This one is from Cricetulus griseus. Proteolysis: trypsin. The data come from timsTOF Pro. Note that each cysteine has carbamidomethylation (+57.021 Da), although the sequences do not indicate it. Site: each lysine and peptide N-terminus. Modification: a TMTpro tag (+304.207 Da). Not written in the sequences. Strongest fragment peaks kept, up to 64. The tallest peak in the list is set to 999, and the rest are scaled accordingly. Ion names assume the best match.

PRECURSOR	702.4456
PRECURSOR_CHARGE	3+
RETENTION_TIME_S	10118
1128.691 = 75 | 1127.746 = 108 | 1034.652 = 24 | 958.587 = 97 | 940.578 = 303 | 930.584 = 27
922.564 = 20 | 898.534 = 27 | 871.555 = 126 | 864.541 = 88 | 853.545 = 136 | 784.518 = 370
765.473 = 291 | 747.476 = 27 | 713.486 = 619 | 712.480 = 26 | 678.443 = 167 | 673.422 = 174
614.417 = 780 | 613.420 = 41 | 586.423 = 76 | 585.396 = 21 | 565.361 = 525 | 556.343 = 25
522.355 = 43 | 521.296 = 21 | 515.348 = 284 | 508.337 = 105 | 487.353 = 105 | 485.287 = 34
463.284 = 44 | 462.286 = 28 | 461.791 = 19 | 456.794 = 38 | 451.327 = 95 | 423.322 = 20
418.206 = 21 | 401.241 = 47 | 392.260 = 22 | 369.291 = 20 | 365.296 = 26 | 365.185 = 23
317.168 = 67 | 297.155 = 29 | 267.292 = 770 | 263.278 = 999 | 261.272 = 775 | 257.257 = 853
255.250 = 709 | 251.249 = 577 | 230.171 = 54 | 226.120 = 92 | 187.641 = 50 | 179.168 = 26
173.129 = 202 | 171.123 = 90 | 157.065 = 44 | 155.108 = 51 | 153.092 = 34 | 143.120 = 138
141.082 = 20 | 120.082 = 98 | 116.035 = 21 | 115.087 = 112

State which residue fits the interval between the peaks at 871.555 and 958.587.
The step is 87.032; serine (S) has residue mass 87.032 and matches it.

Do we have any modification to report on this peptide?
Negative.

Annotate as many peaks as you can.
487.353  a2
508.337  y2
515.348  b2
565.361  y3
586.423  a3
614.417  b3
678.443  y4
713.486  b4
747.476  y5-H2O
765.473  y5
784.518  b5
853.545  b6-H2O
864.541  y6
871.555  b6
940.578  b7-H2O
958.587  b7
1034.652  y8
1128.691  b9

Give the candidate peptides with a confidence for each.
{"PLVVASSLGLVSLGGK": "near certain, 99%"}

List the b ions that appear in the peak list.
b2, b3, b4, b5, b6, b7 and b9.